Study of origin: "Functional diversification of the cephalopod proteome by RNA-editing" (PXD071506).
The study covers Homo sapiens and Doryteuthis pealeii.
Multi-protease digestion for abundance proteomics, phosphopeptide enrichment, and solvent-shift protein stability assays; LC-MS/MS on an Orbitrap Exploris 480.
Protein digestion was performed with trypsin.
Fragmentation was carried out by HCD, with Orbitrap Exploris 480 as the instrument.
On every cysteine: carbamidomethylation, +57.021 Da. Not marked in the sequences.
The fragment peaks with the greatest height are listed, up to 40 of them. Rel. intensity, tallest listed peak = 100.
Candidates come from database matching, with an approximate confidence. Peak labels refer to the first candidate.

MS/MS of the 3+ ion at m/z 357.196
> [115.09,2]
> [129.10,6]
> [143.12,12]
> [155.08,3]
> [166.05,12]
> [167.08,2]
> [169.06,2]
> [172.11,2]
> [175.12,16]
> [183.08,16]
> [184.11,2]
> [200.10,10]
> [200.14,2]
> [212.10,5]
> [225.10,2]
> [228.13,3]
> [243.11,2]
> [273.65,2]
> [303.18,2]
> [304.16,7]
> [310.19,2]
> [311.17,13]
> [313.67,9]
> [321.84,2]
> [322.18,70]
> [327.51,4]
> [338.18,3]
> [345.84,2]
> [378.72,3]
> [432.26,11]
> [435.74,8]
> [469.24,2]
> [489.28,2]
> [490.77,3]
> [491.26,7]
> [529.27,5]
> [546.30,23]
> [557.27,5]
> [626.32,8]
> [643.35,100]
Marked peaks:
| m/z | ion |
|---|---|
| 175.12 | y1 +R |
| 304.16 | y2 +E |
| 432.26 | y3 +K |
| 546.30 | y4 +N |
| 273.65 | y4(2+) |
| 643.35 | y5 +P |
| 322.18 | y5(2+) |
| 378.72 | y6(2+) +I |
| 435.74 | y8(2+) +GG |
| 200.10 | b2 +AQ |
| 529.27 | y4-17 |
| 626.32 | y5-17 |
| 313.67 | y5-17(2+) |
| 490.77 | y9-18(2+) |
| 491.26 | y9-17(2+) |
| 183.08 | b2-17 |
| 172.11 | a2 |
| 184.11 | internal PN-28 |
| 212.10 | internal PN |
| 228.13 | internal GGI |
| 243.11 | internal QGG |
| 469.24 | internal PNKE |
Peptide call: AQGGIPNKER (firm, 99%)
Molecular formula: C44H76N16O15
Bonds covered: 7 of 9
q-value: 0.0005
Protein: Sec1-like protein (O62547)
Location: 159-168
Measured neutral mass: 1068.566 Da
Stretches of unproven order: A1-Q2